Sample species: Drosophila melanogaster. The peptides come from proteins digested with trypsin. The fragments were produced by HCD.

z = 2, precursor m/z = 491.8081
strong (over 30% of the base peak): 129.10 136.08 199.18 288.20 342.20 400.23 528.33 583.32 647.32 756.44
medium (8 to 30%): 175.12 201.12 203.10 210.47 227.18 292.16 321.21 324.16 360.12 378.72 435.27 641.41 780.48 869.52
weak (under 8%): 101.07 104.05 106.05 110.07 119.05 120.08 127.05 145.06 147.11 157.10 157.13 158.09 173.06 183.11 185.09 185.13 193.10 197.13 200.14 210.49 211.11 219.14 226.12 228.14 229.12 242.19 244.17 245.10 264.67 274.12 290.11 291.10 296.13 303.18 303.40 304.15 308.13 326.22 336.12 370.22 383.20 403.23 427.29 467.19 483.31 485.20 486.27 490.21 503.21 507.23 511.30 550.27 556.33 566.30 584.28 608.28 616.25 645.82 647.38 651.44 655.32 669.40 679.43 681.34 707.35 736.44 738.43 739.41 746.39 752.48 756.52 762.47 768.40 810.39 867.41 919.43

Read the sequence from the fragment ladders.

The precursor ion at m/z 491.8081 carries charge 2+, so its neutral mass is 981.602 Da.

y ions, from the C-terminus, starting at water plus a proton (19.018):
y1 175.12: +156.10 = R
y2 303.18: +128.06 = Q
y3 400.23: +97.05 = P
y4 528.33: +128.10 = K
y5 641.41: +113.08 = L/I
y6 756.44: +115.03 = D
y7 869.52: +113.08 = L/I
Gap from the last y ion to MH+: 113.09 = L/I

The b ladder begins at 1.007 (a proton) and is read from the N-terminus:
b2 227.18: +226.17 = a gap consistent with L/I + L/I
b3 342.20: +115.02 = D

The peptide that matches is ILDIKPQR, with a calculated mass of 981.597 Da. The ladders do not distinguish L from I.

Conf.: high
Labelled peaks: 101.07 (imm(Q)); 158.09 (y1-NH3); 175.12 (y1); 199.18 (a2); 201.12 (internal LD-CO); 226.12 (internal PQ); 227.18 (b2); 229.12 (internal LD); 242.19 (internal IK); 264.67 (y4++); 303.18 (y2); 321.21 (y5++); 342.20 (b3); 378.72 (y6++); 383.20 (y3-NH3); 400.23 (y3); 435.27 (y7++); 511.30 (y4-NH3); 528.33 (y4); 641.41 (y5); 738.43 (y6-H2O); 739.41 (y6-NH3); 756.44 (y6); 869.52 (y7)